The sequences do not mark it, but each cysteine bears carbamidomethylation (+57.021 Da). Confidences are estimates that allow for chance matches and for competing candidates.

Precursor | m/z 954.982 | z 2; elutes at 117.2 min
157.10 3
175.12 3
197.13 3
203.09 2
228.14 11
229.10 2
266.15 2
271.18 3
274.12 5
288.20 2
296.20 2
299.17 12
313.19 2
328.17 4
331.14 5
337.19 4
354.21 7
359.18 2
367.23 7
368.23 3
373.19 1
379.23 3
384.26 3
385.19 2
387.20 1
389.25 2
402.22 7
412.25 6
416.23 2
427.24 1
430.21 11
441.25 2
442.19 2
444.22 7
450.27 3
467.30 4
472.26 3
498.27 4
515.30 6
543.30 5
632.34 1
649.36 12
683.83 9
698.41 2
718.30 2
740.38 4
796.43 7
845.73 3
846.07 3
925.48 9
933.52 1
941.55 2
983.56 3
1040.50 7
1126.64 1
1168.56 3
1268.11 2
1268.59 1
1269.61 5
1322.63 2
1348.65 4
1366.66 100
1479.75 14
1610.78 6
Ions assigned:
288.20,y2 +IR
389.25,y3 +T
649.36,y5 +PY
796.43,y6 +F
925.48,y7 +E
1040.50,y8 +D
1168.56,y9 +Q
1269.61,y10 +T
1366.66,y11 +P
683.83,y11^2
1479.75,y12 +L
740.38,y12^2
1610.78,y13 +M
299.17,b4
430.21,b5 +M
543.30,b6 +L
271.18,y2-17
632.34,y5-17
1348.65,y11-18
402.22,a5
515.30,a6
274.12,int AAM
387.20,int AAML
442.19,int PTQD
718.30,int PTQDEF
Interpretation: GVAAMLPTQDEFPYTIR
ID confidence: 99%
Mods: none; Monoisotopic mass: 1907.9451 Da; Matched intensity: 66%; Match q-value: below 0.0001; Organism: Pseudomonas aeruginosa; Residues the ladder does not order: G1-A4, P13-Y14, I16-R17

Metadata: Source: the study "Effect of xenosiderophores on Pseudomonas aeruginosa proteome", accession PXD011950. Species: Pseudomonas aeruginosa PAO1. The sample: strain: PAO1; material: cell lysate; medium: iron-starvation medium. The digestion used trypsin. Instrument = Q Exactive.